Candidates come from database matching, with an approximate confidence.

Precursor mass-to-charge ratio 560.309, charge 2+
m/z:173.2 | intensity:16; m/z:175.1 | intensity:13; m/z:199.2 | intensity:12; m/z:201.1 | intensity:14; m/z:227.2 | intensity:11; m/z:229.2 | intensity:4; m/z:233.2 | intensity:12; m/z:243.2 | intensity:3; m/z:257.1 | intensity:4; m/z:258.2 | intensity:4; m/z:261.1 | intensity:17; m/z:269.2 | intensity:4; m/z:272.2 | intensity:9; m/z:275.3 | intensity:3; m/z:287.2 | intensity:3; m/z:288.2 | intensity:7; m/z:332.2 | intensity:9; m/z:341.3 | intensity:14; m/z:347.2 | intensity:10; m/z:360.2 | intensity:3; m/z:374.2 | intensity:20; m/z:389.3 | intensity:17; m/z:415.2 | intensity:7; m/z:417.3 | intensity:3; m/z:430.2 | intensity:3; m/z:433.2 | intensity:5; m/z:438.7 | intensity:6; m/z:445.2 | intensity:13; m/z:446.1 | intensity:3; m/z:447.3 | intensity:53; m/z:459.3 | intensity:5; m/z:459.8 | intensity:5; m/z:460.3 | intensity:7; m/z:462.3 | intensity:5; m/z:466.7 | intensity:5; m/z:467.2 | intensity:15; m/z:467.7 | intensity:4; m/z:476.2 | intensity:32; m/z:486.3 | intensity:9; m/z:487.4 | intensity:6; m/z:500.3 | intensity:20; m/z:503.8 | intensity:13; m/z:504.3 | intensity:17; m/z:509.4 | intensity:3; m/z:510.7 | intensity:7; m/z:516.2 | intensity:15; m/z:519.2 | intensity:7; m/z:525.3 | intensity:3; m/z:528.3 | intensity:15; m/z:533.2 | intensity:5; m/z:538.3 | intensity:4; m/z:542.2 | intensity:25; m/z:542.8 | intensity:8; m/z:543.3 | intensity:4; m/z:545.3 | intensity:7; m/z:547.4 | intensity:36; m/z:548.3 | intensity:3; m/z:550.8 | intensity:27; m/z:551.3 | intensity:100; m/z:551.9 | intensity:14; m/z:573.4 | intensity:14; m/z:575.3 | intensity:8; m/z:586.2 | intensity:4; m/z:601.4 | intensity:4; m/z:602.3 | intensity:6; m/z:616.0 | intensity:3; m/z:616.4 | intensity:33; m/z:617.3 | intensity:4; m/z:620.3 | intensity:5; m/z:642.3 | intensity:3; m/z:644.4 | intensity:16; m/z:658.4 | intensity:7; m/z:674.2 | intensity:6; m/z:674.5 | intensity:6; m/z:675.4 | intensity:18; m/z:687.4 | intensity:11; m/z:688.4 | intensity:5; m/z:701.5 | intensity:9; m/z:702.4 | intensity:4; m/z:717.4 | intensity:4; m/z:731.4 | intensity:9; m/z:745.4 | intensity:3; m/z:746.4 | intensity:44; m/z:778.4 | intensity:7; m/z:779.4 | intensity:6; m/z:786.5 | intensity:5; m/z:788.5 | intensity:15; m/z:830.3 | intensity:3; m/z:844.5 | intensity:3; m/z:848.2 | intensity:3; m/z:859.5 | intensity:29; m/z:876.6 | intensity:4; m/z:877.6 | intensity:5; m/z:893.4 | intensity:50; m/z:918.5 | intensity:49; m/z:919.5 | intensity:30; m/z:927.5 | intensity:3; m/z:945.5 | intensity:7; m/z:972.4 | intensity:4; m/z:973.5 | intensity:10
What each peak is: [(175.1, "y1"), (199.2, "a2"), (227.2, "b2"), (288.2, "y2"), (374.2, "b3"), (389.3, "y3"), (417.3, "a4"), (445.2, "b4"), (446.1, "b4 iso1"), (447.3, "y8++"), (459.3, "y4-NH3"), (476.2, "y4"), (503.8, "y9++"), (545.3, "a5"), (547.4, "y5"), (548.3, "y5 iso1"), (551.3, "precursor-H2O++"), (573.4, "b5"), (644.4, "b6"), (658.4, "y6-NH3"), (675.4, "y6"), (731.4, "b7"), (746.4, "y7"), (893.4, "y8"), (927.5, "b9-H2O"), (945.5, "b9")]
Candidates:
1) LLM(ox)AQASTLR - 99%
Chemical formula: C47H86N14O15S
Monoisotopic mass: 1118.6118 Da
Cleavages seen: 9 of 9
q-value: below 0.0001
Precursor neutral mass: 1118.603 Da
Stretches of unproven order: none

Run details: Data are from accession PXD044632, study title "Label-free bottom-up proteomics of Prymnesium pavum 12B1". Material from Prymnesium parvum was analysed. Recorded for this sample: strain: 12B1; material: lyophilized cell pellet; extract: tryptic peptides (urea/SDS lysate). Proteolytic enzyme: trypsin. Acquisition details: instrument Orbitrap Fusion, fragmentation CID. Fragment m/z values are accurate only to about 0.5.